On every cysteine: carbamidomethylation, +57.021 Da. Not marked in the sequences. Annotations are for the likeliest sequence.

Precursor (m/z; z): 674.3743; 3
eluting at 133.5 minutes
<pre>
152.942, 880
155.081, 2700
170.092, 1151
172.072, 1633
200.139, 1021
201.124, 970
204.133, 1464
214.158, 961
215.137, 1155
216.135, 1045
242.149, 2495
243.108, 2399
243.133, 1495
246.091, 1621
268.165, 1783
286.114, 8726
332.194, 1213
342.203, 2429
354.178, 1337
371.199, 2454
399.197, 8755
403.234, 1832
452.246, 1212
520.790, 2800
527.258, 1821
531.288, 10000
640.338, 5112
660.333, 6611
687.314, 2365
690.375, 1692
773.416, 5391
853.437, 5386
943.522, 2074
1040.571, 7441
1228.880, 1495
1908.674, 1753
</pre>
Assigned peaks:
- 204.133: y2
- 332.194: y3
- 403.234: y4
- 531.288: y6
- 660.333: y7
- 773.416: y8
- 943.522: y10
- 1040.571: y11
- 520.790: y11(2+)
- 172.072: b2
- 286.114: b3
- 399.197: b4
- 527.258: b5
- 640.338: b6
- 155.081: int. PG
- 215.137: int. IE-CO
- 242.149: int. IQ
- 243.133: int. IE
- 268.165: int. LPG
- 342.203: int. LLD
Peptide: [+43.0058]-GANIQLLDLPGIIEGAAQGK [99%]
Elemental formula: C88H149N25O29
Bond coverage: 13 of 19
From protein: Developmentally-regulated GTP-binding protein 2 (DRG2, P55039)
Residues: 108-127
Taxon: Homo sapiens

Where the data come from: Taxonomy: Homo sapiens. Recorded for this sample: material: cultured cells; fraction: HILIC fraction 10. Digestion protease: trypsin. Precursor fragmentation: HCD.